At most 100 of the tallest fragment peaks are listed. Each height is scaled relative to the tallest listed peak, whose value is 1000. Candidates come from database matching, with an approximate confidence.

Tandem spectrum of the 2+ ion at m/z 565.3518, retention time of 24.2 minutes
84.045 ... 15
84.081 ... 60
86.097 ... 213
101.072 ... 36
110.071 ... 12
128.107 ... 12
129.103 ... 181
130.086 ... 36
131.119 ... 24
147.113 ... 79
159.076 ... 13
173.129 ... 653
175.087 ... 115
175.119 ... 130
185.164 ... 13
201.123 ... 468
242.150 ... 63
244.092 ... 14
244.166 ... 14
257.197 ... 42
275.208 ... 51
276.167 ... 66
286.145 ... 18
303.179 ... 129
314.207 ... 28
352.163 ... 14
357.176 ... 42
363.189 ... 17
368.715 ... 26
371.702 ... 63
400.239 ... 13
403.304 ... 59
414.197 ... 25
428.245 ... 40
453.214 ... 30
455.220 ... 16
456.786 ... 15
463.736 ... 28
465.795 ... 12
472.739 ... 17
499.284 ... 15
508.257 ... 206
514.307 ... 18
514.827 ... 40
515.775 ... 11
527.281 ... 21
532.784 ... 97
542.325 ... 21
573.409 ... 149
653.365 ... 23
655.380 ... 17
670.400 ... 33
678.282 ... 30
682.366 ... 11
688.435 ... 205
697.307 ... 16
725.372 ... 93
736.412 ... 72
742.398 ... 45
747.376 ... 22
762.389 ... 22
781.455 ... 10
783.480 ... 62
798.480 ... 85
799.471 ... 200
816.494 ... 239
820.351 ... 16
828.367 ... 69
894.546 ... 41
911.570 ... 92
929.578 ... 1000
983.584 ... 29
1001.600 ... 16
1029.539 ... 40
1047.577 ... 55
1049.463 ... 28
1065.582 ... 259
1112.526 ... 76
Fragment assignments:
- y8, 929.578
- a2, 173.129
- b2, 201.123
- y7, 816.494
- immonium L/I, 86.097
- y6, 688.435
- y7-NH3, 799.471
- y1-H2O, 129.103
- y5, 573.409
- y8-H2O, 911.570
- y7-H2O, 798.480
- y1, 147.113
- int(IQ), 242.150
- immonium K-NH3, 84.081
- y3, 403.304
- y2, 275.208
- int(IQD), 357.176
- y2-H2O, 257.197
- y9^2+, 514.827
- y1-NH3, 130.086
- immonium Q, 101.072
- b9, 983.584
- b3, 314.207
- int(IQDG), 414.197
- immonium Q-NH3, 84.045
- int(QD), 244.092
- y7-NH3^2+, 400.239
Likeliest peptide: TVIQDGIKKK 99%
Calculated monoisotopic mass: 1128.6867 Da
Error: +2.1 ppm
Share of listed intensity explained: 64%
Bonds covered: 8 of 9
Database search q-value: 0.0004
Protein match: General transcription factor 3C polypeptide 1 (GTF3C1, Q12789)
Residues: 678-687
Protein's organism: Homo sapiens
Residues the ladder does not order: G6-I7

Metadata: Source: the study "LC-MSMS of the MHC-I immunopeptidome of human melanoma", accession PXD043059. Sample organism: Homo sapiens. The sample: extract: MHC class I immunoprecipitated peptides. No protease digestion was performed before the peptides were measured. Acquired on orbitrap.